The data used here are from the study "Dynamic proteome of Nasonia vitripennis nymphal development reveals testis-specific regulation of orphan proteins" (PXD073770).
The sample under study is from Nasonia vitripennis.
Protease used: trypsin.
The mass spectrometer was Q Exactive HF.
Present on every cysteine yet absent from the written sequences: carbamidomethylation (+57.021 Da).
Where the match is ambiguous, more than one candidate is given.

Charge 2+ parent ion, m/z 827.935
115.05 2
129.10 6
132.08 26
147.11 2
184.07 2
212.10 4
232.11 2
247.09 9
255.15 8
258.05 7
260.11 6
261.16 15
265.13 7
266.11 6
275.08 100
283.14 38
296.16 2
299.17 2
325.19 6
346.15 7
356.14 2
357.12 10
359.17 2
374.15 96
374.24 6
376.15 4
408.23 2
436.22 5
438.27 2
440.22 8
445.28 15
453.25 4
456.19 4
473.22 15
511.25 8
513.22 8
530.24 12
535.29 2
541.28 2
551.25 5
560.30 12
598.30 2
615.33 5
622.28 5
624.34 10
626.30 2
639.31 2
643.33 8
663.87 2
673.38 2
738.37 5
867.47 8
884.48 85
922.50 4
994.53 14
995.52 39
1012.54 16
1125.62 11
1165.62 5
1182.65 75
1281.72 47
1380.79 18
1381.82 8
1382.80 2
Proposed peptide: NCVVGIQPNIDAINK
Conf.: confident
Next best: none
Calculated mass: 1653.8508 Da
Backbone bonds with an ion: 12 of 14
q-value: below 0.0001
Peak annotations:
129.10: y(1)-H2O
147.11: y(1)
212.10: internal PN
232.11: internal CV-CO
247.09: a(2)
258.05: b(2)-NH3
260.11: internal CV
261.16: y(2)
275.08: b(2)
299.17: internal GIQ
325.19: internal PNI
346.15: a(3)
356.14: b(3)-H2O
357.12: b(3)-NH3
359.17: internal CVV
374.15: b(3)
374.24: y(3)
440.22: internal PNID
445.28: y(4)
453.25: internal IQPN
456.19: b(4)-NH3
473.22: b(4)
511.25: internal PNIDA
513.22: b(5)-NH3
530.24: b(5)
560.30: y(5)
615.33: a(6)
624.34: internal PNIDAI
626.30: b(6)-NH3
643.33: b(6)
673.38: y(6)
884.48: y(8)
994.53: y(9)-H2O
995.52: y(9)-NH3
1012.54: y(9)
1125.62: y(10)
1165.62: y(11)-NH3
1182.65: y(11)
1281.72: y(12)
1380.79: y(13)